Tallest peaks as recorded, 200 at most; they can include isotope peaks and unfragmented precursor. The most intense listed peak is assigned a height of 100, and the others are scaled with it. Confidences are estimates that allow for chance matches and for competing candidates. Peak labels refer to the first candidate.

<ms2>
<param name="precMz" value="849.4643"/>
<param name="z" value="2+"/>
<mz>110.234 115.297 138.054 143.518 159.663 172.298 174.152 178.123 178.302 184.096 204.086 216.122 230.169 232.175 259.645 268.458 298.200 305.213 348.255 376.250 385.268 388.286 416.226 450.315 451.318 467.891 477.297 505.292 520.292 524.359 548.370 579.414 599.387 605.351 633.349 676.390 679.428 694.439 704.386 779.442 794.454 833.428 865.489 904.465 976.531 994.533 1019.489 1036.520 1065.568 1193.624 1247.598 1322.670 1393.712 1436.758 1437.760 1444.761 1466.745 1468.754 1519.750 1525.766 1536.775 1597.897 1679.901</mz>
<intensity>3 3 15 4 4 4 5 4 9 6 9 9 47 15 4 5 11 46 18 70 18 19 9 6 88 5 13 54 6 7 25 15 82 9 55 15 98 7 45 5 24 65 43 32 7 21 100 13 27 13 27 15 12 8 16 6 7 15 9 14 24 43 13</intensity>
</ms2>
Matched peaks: 1019.489 (b7), 679.428 (y2), 451.318 (y1), 376.250 (b1), 833.428 (b5), 633.349 (b3), 505.292 (b2), 305.213 (tag ion), 704.386 (b4), 865.489 (y4), 904.465 (b6), 1065.568 (y6), 1247.598 (b8), 794.454 (y3), 994.533 (y5), 348.255 (a1), 1322.670 (y8), 676.390 (a4), 477.297 (a2), 1193.624 (y7), 605.351 (a3), 976.531 (y5-H2O)
Leading candidate: (tmtpro)-AEQAEADK(succ)K(tmtpro) (prob. 90%)
PTMs: a TMTpro tag on the N-terminus, succinylation on K8 and a TMTpro tag on K9
Elemental formula: C60[13C]14H122N14[15N]4O26
Monoisotopic mass: 1696.9129 Da
Error: +0.7 ppm
Matched intensity: 62%
Cleavages seen: 8 of 8
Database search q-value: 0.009
Order not fixed by the main ion series: none

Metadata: Sample: Mus musculus. Sample details: strain: C57BL/6J; genotype: wild type; mixed in run: ages 6, 15, 24 and 30 months. The proteins were cleaved with trypsin. Spectrometer: Orbitrap Fusion Lumos.